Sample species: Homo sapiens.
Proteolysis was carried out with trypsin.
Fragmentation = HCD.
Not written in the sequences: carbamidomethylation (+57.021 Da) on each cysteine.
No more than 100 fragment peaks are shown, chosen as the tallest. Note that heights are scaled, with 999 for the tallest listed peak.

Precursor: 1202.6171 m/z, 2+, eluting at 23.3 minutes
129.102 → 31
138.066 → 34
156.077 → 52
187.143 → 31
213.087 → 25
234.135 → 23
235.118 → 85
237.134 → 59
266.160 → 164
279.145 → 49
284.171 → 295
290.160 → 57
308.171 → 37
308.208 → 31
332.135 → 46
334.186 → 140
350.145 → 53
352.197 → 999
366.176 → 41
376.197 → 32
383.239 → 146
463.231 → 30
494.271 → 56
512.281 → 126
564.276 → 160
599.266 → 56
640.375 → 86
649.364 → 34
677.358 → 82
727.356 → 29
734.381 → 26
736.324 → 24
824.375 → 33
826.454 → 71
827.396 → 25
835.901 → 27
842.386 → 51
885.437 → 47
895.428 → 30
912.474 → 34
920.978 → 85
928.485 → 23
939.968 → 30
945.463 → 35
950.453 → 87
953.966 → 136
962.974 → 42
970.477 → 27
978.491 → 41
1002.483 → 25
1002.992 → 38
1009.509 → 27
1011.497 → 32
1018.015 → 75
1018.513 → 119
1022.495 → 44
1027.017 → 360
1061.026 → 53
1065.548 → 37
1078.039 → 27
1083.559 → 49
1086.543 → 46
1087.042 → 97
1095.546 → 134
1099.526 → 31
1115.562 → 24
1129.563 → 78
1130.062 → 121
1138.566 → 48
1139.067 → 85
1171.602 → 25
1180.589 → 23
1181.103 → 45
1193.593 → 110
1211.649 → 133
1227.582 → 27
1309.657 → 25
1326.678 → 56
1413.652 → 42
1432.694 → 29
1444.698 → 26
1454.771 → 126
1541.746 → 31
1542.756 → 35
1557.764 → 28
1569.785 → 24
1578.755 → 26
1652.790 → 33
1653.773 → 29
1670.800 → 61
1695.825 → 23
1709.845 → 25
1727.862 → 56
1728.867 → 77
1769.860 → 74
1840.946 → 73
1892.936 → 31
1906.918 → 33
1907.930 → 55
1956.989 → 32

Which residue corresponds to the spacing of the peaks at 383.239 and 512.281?
For a gap of 129.042, the match is glutamate (E), with residue mass 129.043.

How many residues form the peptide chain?
Length: 20 residues.

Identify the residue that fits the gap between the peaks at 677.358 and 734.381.
The observed gap, 57.023, agrees with the residue mass of glycine (G), 57.021.

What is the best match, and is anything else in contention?
TLHPDLGTDKDKEQWKEVHK - 99%

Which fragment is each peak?
y1-H2O: 129.102
a2: 187.143
internal PD: 213.087
internal HP: 235.118
internal VH: 237.134
y2-H2O: 266.160
y2: 284.171
b3-H2O: 334.186
internal HPD: 350.145
b3: 352.197
internal EVH: 366.176
y3: 383.239
internal LHPD: 463.231
y4-H2O: 494.271
y4: 512.281
b5: 564.276
internal PDLGTD: 599.266
y5: 640.375
a6: 649.364
b6: 677.358
b7: 734.381
y6: 826.454
y15 2+: 920.978
b9: 950.453
y16 2+: 978.491
b17-H2O 2+: 1002.483
b17-NH3 2+: 1002.992
b17 2+: 1011.497
y17-H2O 2+: 1018.015
y17-NH3 2+: 1018.513
y17 2+: 1027.017
b18 2+: 1061.026
y8-H2O: 1065.548
y8: 1083.559
y18-H2O 2+: 1086.543
y18-NH3 2+: 1087.042
y18 2+: 1095.546
b19 2+: 1129.563
b19 2+ isotope: 1130.062
y9: 1211.649
y10-NH3: 1309.657
y10: 1326.678
b13-H2O: 1432.694
y11: 1454.771
y12: 1569.785
y14-H2O: 1709.845
y14: 1727.862
y14 isotope: 1728.867
y15: 1840.946
b16: 1892.936